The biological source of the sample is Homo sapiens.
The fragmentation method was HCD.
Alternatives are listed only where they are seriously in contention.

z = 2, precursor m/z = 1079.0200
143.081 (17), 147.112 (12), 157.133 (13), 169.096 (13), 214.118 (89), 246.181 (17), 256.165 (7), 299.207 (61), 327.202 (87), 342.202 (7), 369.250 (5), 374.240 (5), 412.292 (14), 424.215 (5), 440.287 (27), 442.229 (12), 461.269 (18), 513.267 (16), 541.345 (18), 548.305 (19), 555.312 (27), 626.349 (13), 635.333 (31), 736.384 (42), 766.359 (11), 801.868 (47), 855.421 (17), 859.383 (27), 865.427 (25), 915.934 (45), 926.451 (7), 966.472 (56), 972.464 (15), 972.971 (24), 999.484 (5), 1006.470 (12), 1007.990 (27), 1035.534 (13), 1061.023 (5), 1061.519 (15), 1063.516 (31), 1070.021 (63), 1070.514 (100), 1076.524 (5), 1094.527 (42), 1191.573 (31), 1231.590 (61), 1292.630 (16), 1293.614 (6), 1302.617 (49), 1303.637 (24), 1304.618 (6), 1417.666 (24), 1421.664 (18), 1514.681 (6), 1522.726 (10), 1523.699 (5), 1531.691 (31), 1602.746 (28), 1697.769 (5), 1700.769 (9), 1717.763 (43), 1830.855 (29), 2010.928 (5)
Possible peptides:
* AAAILDANDAHQTETSSSQVK	very high
Formula: C88H145N27O36
Error: -4.2 ppm
Bonds covered: 19 of 20
From protein: Signal recognition particle subunit SRP68 (SRP68, Q9UHB9)
Organism: Homo sapiens
Neutral mass: 2156.025 Da
Peak labels:
ion	m/z
b(2)+	143.081
y(1)+	147.112
b(3)+	214.118
y(2)+	246.181
AAI internal	256.165
a(4)+	299.207
b(4)+	327.202
ILD internal	342.202
AAIL internal	369.250
y(3)+	374.240
a(5)+	412.292
b(5)+	440.287
y(4)+	461.269
y(5)+	548.305
b(6)+	555.312
b(7)+	626.349
y(6)+	635.333
y(7)+	736.384
y(14)++	766.359
y(15)++	801.868
b(9)+	855.421
y(16)++	859.383
y(8)+	865.427
y(17)++	915.934
b(10)+	926.451
y(9)+	966.472
y(18)++	972.464
y(18)++ iso1	972.971
y(19)-NH3++	999.484
y(19)++	1007.990
b(11)+	1063.516
precursor-H2O++	1070.021
precursor-NH3++	1070.514
y(10)-H2O+	1076.524
y(10)+	1094.527
b(12)+	1191.573
y(11)+	1231.590
b(13)+	1292.630
y(12)+	1302.617
y(13)+	1417.666
b(14)+	1421.664
y(14)-NH3+	1514.681
b(15)+	1522.726
y(14)+	1531.691
y(15)+	1602.746
y(16)+	1717.763
y(17)+	1830.855
b(20)+	2010.928